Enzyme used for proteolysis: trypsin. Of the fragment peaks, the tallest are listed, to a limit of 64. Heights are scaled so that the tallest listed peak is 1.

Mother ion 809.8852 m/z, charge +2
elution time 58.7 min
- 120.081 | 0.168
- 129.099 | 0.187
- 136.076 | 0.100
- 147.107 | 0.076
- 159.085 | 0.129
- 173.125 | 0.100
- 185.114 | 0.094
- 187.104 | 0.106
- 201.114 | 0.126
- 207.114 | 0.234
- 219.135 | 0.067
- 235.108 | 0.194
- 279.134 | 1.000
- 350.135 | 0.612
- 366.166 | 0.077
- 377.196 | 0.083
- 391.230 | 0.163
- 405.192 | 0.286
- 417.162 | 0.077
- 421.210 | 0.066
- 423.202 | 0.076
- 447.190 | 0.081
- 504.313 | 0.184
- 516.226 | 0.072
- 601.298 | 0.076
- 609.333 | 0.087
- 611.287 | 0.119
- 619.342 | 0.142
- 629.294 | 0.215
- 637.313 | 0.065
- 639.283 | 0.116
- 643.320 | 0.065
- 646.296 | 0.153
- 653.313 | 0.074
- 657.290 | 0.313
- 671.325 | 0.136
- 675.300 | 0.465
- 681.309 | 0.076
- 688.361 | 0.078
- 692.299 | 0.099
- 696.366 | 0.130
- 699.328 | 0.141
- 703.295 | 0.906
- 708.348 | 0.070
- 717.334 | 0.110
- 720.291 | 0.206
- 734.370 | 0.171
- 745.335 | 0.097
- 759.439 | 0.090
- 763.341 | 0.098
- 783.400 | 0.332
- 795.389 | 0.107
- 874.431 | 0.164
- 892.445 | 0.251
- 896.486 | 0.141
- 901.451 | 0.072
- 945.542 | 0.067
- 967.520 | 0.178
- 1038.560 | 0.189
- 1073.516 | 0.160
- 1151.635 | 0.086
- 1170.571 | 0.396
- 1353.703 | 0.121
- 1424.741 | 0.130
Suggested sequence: SFDVPPPVIDDASPY, high
PTMs: none
Molecular formula: C75H107N15O25
Precursor error: -0.3 ppm
Share of listed intensity explained: 28%
Bonds covered: 6 of 14
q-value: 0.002
Precursor neutral mass: 1617.756 Da
Order not fixed by the main ion series: S1-F2, P6-A12, P14-Y15
Marked peaks: 279.134 y2, 366.166 y3, 1073.516 y10, 1170.571 y11, 235.108 b2, 350.135 b3, 207.114 a2, 619.342 internal PPPVID, 120.081 F immonium, 136.076 Y immonium